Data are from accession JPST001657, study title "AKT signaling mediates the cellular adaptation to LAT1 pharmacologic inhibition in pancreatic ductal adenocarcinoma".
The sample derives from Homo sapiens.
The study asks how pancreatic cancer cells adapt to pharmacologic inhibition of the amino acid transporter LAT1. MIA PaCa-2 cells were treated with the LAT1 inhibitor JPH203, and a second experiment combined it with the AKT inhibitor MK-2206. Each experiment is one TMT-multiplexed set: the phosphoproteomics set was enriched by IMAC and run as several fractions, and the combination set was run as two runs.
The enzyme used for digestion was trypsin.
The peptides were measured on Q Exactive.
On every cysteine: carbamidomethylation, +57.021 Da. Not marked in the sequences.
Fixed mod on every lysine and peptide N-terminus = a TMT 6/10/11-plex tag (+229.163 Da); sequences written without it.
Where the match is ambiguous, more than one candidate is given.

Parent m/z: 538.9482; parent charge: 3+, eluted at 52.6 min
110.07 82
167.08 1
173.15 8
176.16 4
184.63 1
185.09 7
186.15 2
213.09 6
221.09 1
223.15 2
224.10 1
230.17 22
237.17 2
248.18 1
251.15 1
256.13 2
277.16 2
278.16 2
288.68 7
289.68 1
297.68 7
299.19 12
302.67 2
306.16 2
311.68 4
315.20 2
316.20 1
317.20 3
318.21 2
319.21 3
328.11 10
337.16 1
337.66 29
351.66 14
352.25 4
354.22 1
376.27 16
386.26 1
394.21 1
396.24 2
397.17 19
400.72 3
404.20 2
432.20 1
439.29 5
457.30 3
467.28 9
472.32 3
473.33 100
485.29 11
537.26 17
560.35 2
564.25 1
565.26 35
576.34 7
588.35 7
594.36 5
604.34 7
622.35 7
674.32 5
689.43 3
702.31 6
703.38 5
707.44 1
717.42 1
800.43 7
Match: S[Phospho]PAHLPDDPK
How sure: high
PTMs: phosphorylation on S1
Elemental formula: C63[13C]8H114N15[15N]2O23P
Monoisotopic mass: 1613.8220 Da
Explained intensity: 71%
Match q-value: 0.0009
Protein: La-related protein 4B (LARP4B, Q92615)
Residues: 601-610
Taxon: Homo sapiens
Observed mass: 1613.823 Da
Order taken from the database: P2-A3
Ion assignments: 376.27 (y1), 473.33 (y2), 237.17 (y2^2+), 588.35 (y3), 703.38 (y4), 800.43 (y5), 400.72 (y5^2+), 397.17 (b1), 565.26 (b3), 702.31 (b4), 351.66 (b4^2+), 396.24 (b2-H3PO4), 467.28 (b3-H3PO4), 604.34 (b4-H3PO4), 302.67 (b4-H3PO4^2+), 717.42 (b5-H3PO4), 537.26 (a3), 674.32 (a4), 185.09 (internal PD-CO), 213.09 (internal PD), 223.15 (internal HL-CO), 251.15 (internal HL), 306.16 (internal PAH), 328.11 (internal PDD), 110.07 (immonium H), 230.17 (intact tag)